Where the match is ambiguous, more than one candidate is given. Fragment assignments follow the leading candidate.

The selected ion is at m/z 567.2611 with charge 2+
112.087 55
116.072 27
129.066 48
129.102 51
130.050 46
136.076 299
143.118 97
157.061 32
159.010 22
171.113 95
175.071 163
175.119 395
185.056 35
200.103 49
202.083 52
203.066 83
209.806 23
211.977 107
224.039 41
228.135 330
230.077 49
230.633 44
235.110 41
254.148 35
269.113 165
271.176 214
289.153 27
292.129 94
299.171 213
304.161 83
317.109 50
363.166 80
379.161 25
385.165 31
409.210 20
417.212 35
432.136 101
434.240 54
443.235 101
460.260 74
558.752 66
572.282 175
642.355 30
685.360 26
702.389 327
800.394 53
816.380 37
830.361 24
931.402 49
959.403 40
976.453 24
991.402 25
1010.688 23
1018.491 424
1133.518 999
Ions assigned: y1 at 175.119 | y2 at 304.161 | y3 at 460.260 | y5 at 702.389 | y6^2 at 409.210 | y8 at 1018.491 | b2 at 203.066 | b3 at 317.109 | b4 at 432.136 | b7 at 830.361 | b8 at 959.403 | y3-17 at 443.235 | y4-17 at 572.282 | y5-17 at 685.360 | y6-17 at 800.394 | b2-18 at 185.056 | a2 at 175.071 | p-17^2 at 558.752 | p at 1133.518 | immonium R-17 at 112.087
Proposed peptides:
#1 DSNDLERER, 99%
Matched intensity: 56%
Cleavages seen: 7 of 8
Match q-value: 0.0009
Order not fixed by the main ion series: L5-E6

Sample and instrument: Taxonomy: Bacillus subtilis subsp. subtilis str. 168. Sample conditions: strain: 168. Protease used: trypsin. Spectra from Q Exactive.